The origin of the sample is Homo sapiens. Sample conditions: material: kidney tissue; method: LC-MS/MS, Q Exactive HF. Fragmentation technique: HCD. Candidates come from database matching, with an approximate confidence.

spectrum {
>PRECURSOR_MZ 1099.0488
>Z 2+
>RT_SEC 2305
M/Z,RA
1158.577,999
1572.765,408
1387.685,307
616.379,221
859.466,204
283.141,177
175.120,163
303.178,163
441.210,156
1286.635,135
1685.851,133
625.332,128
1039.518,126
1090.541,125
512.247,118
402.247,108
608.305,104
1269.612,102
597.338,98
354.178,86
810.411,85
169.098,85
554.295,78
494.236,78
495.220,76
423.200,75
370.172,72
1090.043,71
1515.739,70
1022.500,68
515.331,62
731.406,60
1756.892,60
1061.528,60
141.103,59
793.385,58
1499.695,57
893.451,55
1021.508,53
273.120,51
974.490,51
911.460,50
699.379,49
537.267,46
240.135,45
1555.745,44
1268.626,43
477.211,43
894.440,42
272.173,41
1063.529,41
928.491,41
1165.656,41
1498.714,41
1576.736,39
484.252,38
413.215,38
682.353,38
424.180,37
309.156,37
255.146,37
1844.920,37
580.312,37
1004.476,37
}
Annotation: 175.120 y1, 303.178 y2, 402.247 y3, 515.331 y4, 616.379 y5, 731.406 y6, 859.466 y7, 974.490 y8, 1061.528 y9, 1158.577 y10, 1286.635 y11, 1387.685 y12, 1515.739 y13, 1572.765 y14, 1685.851 y15, 1756.892 y16, 1063.529 y20^2+, 169.098 b2, 240.135 b3, 354.178 b4, 441.210 b5, 512.247 b6, 625.332 b7, 682.353 b8, 810.411 b9, 911.460 b10, 1039.518 b11, 1268.626 y11-H2O, 1269.612 y11-NH3, 1498.714 y13-NH3, 1555.745 y14-NH3, 423.200 b5-H2O, 424.180 b5-NH3, 494.236 b6-H2O, 495.220 b6-NH3, 608.305 b7-NH3, 793.385 b9-NH3, 893.451 b10-H2O, 894.440 b10-NH3, 1021.508 b11-H2O, 1022.500 b11-NH3, 141.103 a2, 413.215 a5, 484.252 a6, 597.338 a7, 1090.043 p-H2O^2+, 1090.541 p-NH3^2+, 273.120 int ANS, 283.141 int PAN, 370.172 int PANS, 554.295 int PANSAL
First choice: APANSALGQTQPSDQDTLVQR
P(correct): 0.99
PTMs: none
Calculated monoisotopic mass: 2196.0771 Da
Cleavages seen: 20 of 20
From protein: PDZ and LIM domain protein 5 (PDLIM5, Q96HC4)
Residues: 387-407
Species: Homo sapiens
Order not fixed by the main ion series: none